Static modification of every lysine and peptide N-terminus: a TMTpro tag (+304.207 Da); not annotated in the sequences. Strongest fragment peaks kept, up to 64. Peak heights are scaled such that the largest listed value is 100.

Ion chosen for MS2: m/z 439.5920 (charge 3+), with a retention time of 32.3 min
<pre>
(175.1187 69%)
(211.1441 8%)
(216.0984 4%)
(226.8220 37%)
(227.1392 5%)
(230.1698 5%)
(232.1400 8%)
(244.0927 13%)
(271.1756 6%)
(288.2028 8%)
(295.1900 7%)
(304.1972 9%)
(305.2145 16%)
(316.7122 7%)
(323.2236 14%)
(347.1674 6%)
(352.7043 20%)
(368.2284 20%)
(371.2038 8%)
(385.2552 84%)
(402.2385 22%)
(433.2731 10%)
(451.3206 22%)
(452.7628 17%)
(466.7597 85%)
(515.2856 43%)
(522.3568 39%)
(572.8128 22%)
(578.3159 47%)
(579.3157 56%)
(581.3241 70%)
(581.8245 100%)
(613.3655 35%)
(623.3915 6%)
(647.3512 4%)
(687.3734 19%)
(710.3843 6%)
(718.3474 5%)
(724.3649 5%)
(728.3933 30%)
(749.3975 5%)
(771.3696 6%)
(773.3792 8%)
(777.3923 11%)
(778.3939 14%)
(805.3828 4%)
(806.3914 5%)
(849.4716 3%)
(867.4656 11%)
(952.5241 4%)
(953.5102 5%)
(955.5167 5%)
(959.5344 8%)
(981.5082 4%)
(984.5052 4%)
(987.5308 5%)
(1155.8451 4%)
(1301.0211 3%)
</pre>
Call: QRDVEPIR
Chance of being right: 99%
Other possibilities: none
Modified residues: only the fixed ones
Theoretical neutral mass: 1315.7533 Da
Precursor mass error: +0.7 ppm
Bond coverage: 7 of 7
Measured neutral mass: 1315.754 Da
Interpreted peaks:
<pre>
(175.1187 69%) <y1>
(211.1441 8%) <int PI>
(216.0984 4%) <unknown>
(226.8220 37%) <unknown>
(227.1392 5%) <unknown>
(230.1698 5%) <unknown>
(232.1400 8%) <unknown>
(244.0927 13%) <unknown>
(271.1756 6%) <y2-NH3>
(288.2028 8%) <y2>
(295.1900 7%) <b2++>
(304.1972 9%) <unknown>
(305.2145 16%) <whole tag>
(316.7122 7%) <unknown>
(323.2236 14%) <unknown>
(347.1674 6%) <unknown>
(352.7043 20%) <b3++>
(368.2284 20%) <y3-NH3>
(371.2038 8%) <int RDV>
(385.2552 84%) <y3>
(402.2385 22%) <b4++>
(433.2731 10%) <b1>
(451.3206 22%) <unknown>
(452.7628 17%) <unknown>
(466.7597 85%) <b5++>
(515.2856 43%) <b6++>
(522.3568 39%) <unknown>
(572.8128 22%) <unknown>
(578.3159 47%) <unknown>
(579.3157 56%) <unknown>
(581.3241 70%) <unknown>
(581.8245 100%) <unknown>
(613.3655 35%) <y5>
(623.3915 6%) <unknown>
(647.3512 4%) <unknown>
(687.3734 19%) <b3-NH3>
(710.3843 6%) <y6-H2O>
(718.3474 5%) <unknown>
(724.3649 5%) <unknown>
(728.3933 30%) <y6>
(749.3975 5%) <unknown>
(771.3696 6%) <unknown>
(773.3792 8%) <unknown>
(777.3923 11%) <unknown>
(778.3939 14%) <unknown>
(805.3828 4%) <unknown>
(806.3914 5%) <unknown>
(849.4716 3%) <unknown>
(867.4656 11%) <y7-NH3>
(952.5241 4%) <unknown>
(953.5102 5%) <unknown>
(955.5167 5%) <unknown>
(959.5344 8%) <unknown>
(981.5082 4%) <unknown>
(984.5052 4%) <unknown>
(987.5308 5%) <unknown>
(1155.8451 4%) <unknown>
(1301.0211 3%) <unknown>
</pre>

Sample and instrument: Cleaved with trypsin. The data come from Orbitrap Fusion Lumos.